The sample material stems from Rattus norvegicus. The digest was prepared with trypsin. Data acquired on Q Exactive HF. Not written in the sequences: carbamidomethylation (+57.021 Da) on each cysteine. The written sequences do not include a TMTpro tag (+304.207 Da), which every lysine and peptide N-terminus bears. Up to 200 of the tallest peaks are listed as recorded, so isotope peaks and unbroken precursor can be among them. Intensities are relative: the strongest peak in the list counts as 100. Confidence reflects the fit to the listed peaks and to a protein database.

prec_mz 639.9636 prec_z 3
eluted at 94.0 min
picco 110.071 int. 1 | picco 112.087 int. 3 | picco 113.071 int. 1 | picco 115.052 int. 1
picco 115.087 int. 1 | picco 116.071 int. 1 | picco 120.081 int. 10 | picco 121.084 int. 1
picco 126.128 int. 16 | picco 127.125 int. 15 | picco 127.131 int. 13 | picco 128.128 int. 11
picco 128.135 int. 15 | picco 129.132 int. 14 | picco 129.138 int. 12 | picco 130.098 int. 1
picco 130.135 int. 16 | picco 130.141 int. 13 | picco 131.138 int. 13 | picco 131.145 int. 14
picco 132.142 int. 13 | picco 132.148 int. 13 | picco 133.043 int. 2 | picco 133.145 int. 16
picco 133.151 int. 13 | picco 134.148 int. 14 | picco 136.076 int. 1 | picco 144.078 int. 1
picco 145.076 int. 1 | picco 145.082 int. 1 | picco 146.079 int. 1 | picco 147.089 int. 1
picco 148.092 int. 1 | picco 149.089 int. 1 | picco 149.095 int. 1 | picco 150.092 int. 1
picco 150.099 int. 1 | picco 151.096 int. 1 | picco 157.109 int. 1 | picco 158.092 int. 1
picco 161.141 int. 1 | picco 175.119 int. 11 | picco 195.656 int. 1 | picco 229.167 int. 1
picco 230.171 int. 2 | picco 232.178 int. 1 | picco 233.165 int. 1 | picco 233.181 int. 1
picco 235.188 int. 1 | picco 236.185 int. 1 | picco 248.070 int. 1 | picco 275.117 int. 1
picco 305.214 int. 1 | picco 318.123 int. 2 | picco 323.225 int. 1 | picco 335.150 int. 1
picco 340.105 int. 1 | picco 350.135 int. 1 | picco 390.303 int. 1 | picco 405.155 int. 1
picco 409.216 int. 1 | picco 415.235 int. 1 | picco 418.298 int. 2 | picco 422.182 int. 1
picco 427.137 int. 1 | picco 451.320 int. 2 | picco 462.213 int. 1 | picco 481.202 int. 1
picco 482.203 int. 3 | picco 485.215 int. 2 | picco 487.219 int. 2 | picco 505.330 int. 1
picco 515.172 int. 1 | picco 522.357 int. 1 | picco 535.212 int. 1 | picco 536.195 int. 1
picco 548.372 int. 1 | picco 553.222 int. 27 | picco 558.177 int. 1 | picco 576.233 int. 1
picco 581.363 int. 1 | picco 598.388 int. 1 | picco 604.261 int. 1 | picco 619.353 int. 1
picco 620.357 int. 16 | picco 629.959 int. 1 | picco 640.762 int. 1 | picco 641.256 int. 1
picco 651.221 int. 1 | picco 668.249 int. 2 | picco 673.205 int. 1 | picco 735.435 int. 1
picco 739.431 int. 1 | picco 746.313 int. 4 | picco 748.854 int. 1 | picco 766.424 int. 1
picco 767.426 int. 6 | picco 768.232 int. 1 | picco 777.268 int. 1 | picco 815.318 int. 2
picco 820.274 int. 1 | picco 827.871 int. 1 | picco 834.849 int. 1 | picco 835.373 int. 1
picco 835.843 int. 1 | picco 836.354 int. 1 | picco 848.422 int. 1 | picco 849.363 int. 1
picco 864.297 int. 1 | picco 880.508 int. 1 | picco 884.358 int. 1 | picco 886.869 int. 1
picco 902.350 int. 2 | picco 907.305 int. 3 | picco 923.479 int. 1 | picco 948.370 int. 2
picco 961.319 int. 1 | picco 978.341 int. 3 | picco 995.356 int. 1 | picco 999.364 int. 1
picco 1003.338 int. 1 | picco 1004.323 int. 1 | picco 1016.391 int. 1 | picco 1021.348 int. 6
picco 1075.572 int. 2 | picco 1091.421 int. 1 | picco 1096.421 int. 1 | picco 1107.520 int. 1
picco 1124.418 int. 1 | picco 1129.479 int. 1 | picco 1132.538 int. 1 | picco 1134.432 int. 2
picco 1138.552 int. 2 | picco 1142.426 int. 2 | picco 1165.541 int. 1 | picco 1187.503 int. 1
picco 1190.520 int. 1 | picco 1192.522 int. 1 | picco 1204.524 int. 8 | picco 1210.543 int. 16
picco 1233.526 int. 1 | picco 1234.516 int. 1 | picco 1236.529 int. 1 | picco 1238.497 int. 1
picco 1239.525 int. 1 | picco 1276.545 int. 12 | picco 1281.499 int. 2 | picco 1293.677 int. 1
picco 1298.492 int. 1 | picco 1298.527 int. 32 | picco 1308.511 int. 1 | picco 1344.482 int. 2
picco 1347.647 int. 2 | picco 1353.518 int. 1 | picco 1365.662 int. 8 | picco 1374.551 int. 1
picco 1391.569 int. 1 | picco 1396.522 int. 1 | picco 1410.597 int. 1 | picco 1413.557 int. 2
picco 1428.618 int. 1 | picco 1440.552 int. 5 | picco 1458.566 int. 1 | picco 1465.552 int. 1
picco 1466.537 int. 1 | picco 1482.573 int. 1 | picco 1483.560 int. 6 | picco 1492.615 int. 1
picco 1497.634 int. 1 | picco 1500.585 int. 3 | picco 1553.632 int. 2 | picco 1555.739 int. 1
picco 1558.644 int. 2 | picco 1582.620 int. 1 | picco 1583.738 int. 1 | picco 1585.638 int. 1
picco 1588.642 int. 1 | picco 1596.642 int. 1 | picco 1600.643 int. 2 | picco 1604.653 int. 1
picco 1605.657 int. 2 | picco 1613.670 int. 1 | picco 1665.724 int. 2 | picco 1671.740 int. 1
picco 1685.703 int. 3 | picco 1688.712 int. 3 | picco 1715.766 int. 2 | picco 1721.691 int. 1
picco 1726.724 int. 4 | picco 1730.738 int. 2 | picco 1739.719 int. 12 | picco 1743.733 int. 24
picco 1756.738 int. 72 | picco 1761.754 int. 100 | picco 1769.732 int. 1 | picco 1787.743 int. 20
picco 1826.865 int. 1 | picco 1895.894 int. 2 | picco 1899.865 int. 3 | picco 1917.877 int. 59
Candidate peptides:
1) ISDFLNSFDMSCR with a sodium ion in place of a proton (+21.982 Da); the site is not settled [90%]
Protein match: Protein BRICK1 (Brk1, A6IBT1) | Residues: 32-44 | Neutral mass: 1916.869 Da
Marked peaks:
175.119  y1
335.150  y2
422.182  y3
553.222  y4
668.249  y5
815.318  y6
902.350  y7
1016.391  y8
1129.479  y9
1276.545  y10
1413.557  y11
1500.585  y12
418.298  b1
505.330  b2
1365.662  b9
1583.738  b11
157.109  y1-H2O
158.092  y1-NH3
318.123  y2-NH3
405.155  y3-NH3
535.212  y4-H2O
536.195  y4-NH3
651.221  y5-NH3
999.364  y8-NH3
1396.522  y11-NH3
1482.573  y12-H2O
1483.560  y12-NH3
1347.647  b9-H2O
1726.724  b12-NH3
390.303  a1
1555.739  a11
1917.877  prec
350.135  int SFD
112.087  Imm-R-NH3
120.081  Imm-F
133.043  Imm-C(cam)
305.214  intact tag
126.128  reporter
127.125  reporter
127.131  reporter
128.128  reporter
128.135  reporter
129.132  reporter
129.138  reporter
130.135  reporter
130.141  reporter
131.138  reporter
131.145  reporter
132.142  reporter
132.148  reporter
133.145  reporter
133.151  reporter
134.148  reporter
121.084  Imm-F 13C